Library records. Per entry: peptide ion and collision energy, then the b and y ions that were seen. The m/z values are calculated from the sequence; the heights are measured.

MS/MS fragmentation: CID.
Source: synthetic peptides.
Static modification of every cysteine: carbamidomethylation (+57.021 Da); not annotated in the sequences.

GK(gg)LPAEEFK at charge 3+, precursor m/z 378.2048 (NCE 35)
(147.113,20) [y1], (207.129,30) [b3^2], (255.655,40) [b4^2], (276.637,20) [y4^2], (291.174,70) [b5^2], (294.181,50) [y2], (300.167,210) [b2], (355.695,80) [b6^2]
(360.682,999) [y6^2], (413.251,320) [b3], (417.224,130) [y7^2], (420.217,10) [b7^2], (423.224,50) [y3], (510.303,100) [b4], (538.293,10) [y8^2], (552.266,130) [y4]
(581.341,30) [b5], (623.304,50) [y5], (720.356,170) [y6]

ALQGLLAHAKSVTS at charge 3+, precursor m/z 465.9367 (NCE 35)
(185.128,70) [b2], (313.187,30) [b3], (438.259,20) [b9^2], (457.259,20) [y9^2], (513.801,20) [y10^2], (542.311,290) [y11^2], (606.341,999) [y12^2], (645.880,40) [b13^2]

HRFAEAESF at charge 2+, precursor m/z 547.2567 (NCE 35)
(166.086,90) [y1], (253.118,190) [y2], (294.167,70) [b2], (321.161,10) [b5^2], (356.680,90) [b6^2], (382.161,50) [y3], (421.201,440) [b7^2], (441.236,20) [b3]
(453.198,20) [y4], (464.717,999) [b8^2], (512.273,90) [b4], (582.241,20) [y5], (641.315,130) [b5], (712.353,120) [b6], (800.346,40) [y7], (841.395,290) [b7]
(928.427,50) [b8], (956.447,20) [y8]

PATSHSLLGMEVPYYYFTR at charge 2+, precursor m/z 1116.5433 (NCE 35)
(423.235,30) [y3], (494.236,50) [b5], (581.268,30) [b6], (586.298,90) [y4], (694.352,110) [b7], (749.362,60) [y5], (807.436,260) [b8], (823.898,10) [b15^2]
(864.457,110) [b9], (912.425,40) [y6], (938.459,100) [y15^2], (978.964,20) [b17^2], (981.975,40) [y16^2], (995.498,180) [b10], (1009.478,999) [y7], (1032.498,60) [y17^2]
(1068.017,10) [y18^2], (1108.546,230) [y8], (1124.541,120) [b11], (1223.609,579) [b12], (1237.589,300) [y9], (1368.629,190) [y10], (1425.651,979) [y11], (1483.725,40) [b14]
(1538.735,380) [y12], (1646.788,60) [b15], (1651.819,140) [y13], (1738.851,170) [y14], (1809.852,40) [b16], (1875.910,30) [y15], (1956.920,20) [b17]

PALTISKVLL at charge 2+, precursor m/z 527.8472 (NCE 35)
(169.097,300) [b2], (245.186,340) [y2], (282.181,350) [b3], (344.254,30) [y3], (356.224,40) [b7^2], (383.229,300) [b4], (405.758,220) [b8^2], (443.802,50) [y8^2]
(462.300,999) [b9^2], (472.349,180) [y4], (479.321,100) [y9^2], (496.313,649) [b5], (559.381,709) [y5], (583.345,250) [b6], (672.465,529) [y6], (711.440,170) [b7]
(773.513,699) [y7], (810.508,769) [b8], (886.597,609) [y8], (923.592,480) [b9], (957.634,90) [y9]

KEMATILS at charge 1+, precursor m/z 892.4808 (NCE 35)
(258.145,10) [b2], (389.185,40) [b3], (460.222,50) [b4], (561.270,80) [b5], (635.343,10) [y6], (674.354,709) [b6], (764.386,20) [y7], (787.438,999) [b7]